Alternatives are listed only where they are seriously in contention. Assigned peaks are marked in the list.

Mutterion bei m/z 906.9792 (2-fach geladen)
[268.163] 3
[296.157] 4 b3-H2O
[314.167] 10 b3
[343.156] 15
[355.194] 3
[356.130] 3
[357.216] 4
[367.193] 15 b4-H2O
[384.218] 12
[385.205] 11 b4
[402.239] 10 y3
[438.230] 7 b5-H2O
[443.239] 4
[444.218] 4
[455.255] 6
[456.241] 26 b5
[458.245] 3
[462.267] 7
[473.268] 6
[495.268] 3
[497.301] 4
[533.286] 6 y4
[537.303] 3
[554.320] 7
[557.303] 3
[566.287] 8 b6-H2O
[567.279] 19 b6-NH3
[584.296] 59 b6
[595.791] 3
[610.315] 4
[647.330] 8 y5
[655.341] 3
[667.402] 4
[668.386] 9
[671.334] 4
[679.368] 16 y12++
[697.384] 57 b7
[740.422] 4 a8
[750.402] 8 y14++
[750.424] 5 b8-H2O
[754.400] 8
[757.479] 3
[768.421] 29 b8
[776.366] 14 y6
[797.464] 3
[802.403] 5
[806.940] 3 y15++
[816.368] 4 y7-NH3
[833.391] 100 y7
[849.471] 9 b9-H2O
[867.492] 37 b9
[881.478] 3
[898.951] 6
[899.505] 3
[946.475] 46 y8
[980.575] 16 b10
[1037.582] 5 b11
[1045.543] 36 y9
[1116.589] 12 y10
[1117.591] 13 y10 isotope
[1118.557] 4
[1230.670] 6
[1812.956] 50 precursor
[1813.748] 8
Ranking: {"EALAAQIAVIGENMNIR": "99%"}
Modified residues: none
Elemental formula: C77H133N23O25S
Calculated monoisotopic mass: 1811.9564 Da
Precursor error: -6.9 ppm
Intensity explained: 79%
Bond coverage: 13 of 16
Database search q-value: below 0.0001

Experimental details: The proteins had been digested by trypsin.